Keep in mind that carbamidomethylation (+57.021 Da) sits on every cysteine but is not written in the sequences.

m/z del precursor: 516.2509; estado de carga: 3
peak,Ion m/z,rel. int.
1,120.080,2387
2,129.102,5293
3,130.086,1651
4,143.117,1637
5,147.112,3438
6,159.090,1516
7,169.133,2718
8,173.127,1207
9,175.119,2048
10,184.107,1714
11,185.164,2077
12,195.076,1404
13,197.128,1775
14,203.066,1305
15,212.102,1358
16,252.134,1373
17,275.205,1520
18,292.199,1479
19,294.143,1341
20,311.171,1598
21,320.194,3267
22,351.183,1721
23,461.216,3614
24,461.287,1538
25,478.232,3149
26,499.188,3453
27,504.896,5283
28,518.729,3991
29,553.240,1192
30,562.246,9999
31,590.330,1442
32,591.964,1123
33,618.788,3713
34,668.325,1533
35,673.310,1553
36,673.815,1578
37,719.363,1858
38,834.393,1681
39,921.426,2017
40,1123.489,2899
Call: NPVLSDSDEEWKK
How sure: secure
Modified residues: none
Precursor mass error: -0.1 ppm
Share of listed intensity explained: 70%
Cleavages seen: 12 of 12
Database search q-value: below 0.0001
Precursor neutral mass: 1545.731 Da
Assignments: y1 = 147.112, y2 = 275.205, y3 = 461.287, y4 = 590.330, y5 = 719.363, y6 = 834.393, y7 = 921.426, y7^2 = 461.216, y8^2 = 518.729, y9 = 1123.489, y9^2 = 562.246, y10^2 = 618.788, y11^2 = 668.325, y12^3 = 478.232, b2 = 212.102, b3 = 311.171, y1-H2O = 129.102, y1-NH3 = 130.086, y5-H2O^2 = 351.183, y9-H2O^2 = 553.240, b2-NH3 = 195.076, b3-NH3 = 294.143, a2 = 184.107, PV-CO internal = 169.133, PV internal = 197.128, SD internal = 203.066, imm W = 159.090

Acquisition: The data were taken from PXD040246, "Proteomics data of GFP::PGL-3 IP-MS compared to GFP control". The sample comes from Caenorhabditis elegans. The proteins had been digested by trypsin. Peptides were fragmented with HCD and the spectra were recorded on Orbitrap Exploris 480.